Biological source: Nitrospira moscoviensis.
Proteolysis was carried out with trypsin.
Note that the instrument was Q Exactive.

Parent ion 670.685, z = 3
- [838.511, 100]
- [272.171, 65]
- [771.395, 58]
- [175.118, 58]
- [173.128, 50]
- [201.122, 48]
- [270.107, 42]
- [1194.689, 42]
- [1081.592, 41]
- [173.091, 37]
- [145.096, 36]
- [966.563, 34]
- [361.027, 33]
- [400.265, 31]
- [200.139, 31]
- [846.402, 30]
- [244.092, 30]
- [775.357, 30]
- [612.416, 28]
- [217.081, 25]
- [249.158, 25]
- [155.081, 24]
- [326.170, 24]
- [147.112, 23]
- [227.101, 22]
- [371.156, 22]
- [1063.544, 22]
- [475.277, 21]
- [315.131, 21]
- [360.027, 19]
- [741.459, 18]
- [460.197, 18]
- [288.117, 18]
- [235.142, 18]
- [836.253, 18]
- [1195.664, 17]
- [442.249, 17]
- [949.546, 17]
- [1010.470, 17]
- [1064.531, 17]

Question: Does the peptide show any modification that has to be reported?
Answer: None.

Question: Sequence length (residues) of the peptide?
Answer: A total of 18 residues.

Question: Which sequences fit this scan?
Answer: ATDTAENIIDQPEVLKPR (99%)

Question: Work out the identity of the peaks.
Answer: {"838.511": "y7", "272.171": "y2", "175.118": "y1", "270.107": "b3-H2O", "1194.689": "y10", "1081.592": "y9", "173.091": "b2", "145.096": "a2", "966.563": "y8", "400.265": "y3", "244.092": "internal-EN", "612.416": "y5", "217.081": "internal-TD", "155.081": "b2-H2O", "326.170": "internal-PEV", "227.101": "internal-PE", "371.156": "b4-H2O", "475.277": "y8-NH3(2+)", "741.459": "y6", "460.197": "b5", "288.117": "b3", "949.546": "y8-NH3"}